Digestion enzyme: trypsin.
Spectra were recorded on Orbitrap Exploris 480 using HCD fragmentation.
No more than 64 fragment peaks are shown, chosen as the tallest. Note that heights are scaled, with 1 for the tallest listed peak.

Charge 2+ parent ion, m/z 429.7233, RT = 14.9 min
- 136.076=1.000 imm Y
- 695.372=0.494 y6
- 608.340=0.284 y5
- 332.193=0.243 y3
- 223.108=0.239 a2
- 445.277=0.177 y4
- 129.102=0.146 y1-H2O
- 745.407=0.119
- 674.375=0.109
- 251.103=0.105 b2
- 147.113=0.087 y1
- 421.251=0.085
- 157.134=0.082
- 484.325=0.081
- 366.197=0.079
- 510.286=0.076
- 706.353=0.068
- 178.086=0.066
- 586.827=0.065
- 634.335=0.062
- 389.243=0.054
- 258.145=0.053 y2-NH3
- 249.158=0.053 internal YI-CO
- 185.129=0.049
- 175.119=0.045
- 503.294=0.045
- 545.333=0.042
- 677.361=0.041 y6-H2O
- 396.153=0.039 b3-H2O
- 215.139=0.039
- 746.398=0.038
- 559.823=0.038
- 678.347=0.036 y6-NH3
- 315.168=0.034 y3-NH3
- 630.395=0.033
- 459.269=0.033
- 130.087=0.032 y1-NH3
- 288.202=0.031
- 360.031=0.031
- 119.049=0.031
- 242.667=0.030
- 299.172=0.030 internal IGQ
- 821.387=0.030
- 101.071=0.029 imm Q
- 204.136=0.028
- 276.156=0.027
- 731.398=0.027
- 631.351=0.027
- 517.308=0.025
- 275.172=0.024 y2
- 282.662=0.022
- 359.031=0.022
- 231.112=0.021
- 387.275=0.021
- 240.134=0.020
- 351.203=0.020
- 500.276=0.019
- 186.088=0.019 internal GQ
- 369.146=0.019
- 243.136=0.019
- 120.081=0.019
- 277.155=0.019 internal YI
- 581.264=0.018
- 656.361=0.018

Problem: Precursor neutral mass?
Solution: 857.432 Da, from (m/z − 1.00728) × 2.

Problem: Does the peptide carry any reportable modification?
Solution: None.

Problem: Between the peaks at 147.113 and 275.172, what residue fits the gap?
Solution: Gap of 128.059 observed, consistent with residue mass 128.059 for glutamine (Q).

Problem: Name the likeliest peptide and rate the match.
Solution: YSYIGQK
Probability correct: 0.99
Other possibilities: -

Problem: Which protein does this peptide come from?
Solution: TonB-dependent receptor plug (Celly_0667, F0RBA0, Cellulophaga lytica), residues 73 to 79; the same sequence is also encoded elsewhere (other genes: 1).